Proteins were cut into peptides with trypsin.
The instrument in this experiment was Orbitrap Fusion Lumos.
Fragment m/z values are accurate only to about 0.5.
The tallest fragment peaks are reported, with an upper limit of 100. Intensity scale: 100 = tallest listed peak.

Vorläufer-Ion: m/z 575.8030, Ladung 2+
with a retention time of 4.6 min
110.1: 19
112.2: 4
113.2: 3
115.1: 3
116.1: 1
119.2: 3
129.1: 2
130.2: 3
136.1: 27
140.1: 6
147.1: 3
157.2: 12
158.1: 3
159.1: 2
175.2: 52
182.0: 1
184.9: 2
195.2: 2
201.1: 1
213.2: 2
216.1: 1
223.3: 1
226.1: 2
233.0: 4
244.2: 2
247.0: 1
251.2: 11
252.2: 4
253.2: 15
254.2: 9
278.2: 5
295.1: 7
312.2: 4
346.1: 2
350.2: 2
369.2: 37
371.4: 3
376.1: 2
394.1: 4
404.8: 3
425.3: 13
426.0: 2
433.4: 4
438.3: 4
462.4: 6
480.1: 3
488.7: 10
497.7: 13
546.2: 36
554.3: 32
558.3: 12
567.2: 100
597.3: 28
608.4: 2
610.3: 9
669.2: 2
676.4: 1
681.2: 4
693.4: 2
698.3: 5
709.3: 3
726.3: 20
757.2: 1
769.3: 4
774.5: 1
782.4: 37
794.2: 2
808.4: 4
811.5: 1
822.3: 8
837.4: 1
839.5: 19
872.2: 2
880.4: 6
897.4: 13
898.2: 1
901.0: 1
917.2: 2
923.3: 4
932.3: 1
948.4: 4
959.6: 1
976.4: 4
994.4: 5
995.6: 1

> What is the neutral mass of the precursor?
It is 1149.591 Da, since (m/z − 1.00728) × 2 gives that value.

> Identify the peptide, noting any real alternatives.
RPDLDEIHR (confident, 99%)

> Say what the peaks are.
175.2 is y(1), 312.2 is y(2), 425.3 is y(3), 554.3 is y(4), 782.4 is y(6), 897.4 is y(7), 994.4 is y(8), 497.7 is y(8) 2+, 254.2 is b(2), 369.2 is b(3), 597.3 is b(5), 726.3 is b(6), 839.5 is b(7), 157.2 is y(1)-H2O, 295.1 is y(2)-NH3, 880.4 is y(7)-NH3, 709.3 is b(6)-NH3, 488.7 is b(8) 2+ or y(8)-H2O 2+, 567.2 is precursor-H2O 2+, 110.1 is immonium H, 898.2 is y(7) M+1, 995.6 is y(8) M+1

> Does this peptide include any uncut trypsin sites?
None.

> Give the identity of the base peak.
The ion at m/z 567.2 is precursor-H2O 2+, corresponding to the whole peptide after loss of water.

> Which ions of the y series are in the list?
y1, y2, y3, y4, y6, y7 and y8.